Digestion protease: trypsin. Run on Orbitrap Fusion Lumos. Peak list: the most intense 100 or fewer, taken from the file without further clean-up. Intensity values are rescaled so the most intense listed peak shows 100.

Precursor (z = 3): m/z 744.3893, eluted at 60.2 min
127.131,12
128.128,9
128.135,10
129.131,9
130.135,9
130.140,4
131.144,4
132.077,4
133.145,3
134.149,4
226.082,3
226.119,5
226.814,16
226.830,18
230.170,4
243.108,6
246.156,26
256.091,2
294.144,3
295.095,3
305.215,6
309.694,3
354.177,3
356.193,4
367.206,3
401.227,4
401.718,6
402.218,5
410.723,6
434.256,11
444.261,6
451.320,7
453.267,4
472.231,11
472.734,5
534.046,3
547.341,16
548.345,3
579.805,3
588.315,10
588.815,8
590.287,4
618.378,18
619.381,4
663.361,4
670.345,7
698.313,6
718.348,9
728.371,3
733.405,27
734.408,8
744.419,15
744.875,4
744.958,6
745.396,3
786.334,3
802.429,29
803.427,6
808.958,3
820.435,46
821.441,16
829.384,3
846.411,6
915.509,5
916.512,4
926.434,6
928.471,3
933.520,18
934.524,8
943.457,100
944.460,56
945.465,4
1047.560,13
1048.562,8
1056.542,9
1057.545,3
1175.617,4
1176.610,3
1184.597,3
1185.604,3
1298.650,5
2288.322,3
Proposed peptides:
1. [+304.2071]-EIADSLNQLPQQQTDAR [0.99]
Elemental formula: C87[13C]7H156N26[15N]2O34
Backbone bonds with an ion: 13 of 16
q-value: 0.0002
Residues whose order the peaks leave open: Q13-D15, A16-R17
Fragment matches:
127.131: reporter ion
128.128: reporter ion
128.135: reporter ion
129.131: reporter ion
130.135: reporter ion
130.140: reporter ion
131.144: reporter ion
133.145: reporter ion
134.149: reporter ion
226.119: internal PQ
243.108: internal NQ
246.156: y2
305.215: intact tag
354.177: internal PQQ
356.193: internal LNQ
434.256: b1
472.231: y8 2+
472.734: y8 2+ isotope
547.341: b2
548.345: b2 isotope
590.287: y5
618.378: b3
619.381: b3 isotope
698.313: internal PQQQTD
718.348: y6
733.405: b4
734.408: b4 isotope
802.429: b5-H2O
803.427: b5-H2O isotope
820.435: b5
821.441: b5 isotope
829.384: y7-NH3
846.411: y7
915.509: b6-H2O
916.512: b6-H2O isotope
926.434: y8-NH3
933.520: b6
934.524: b6 isotope
943.457: y8
944.460: y8 isotope
945.465: y8 2nd isotope
1047.560: b7
1048.562: b7 isotope
1056.542: y9
1057.545: y9 isotope
1175.617: b8
1176.610: b8 isotope
1184.597: y10
1185.604: y10 isotope
1298.650: y11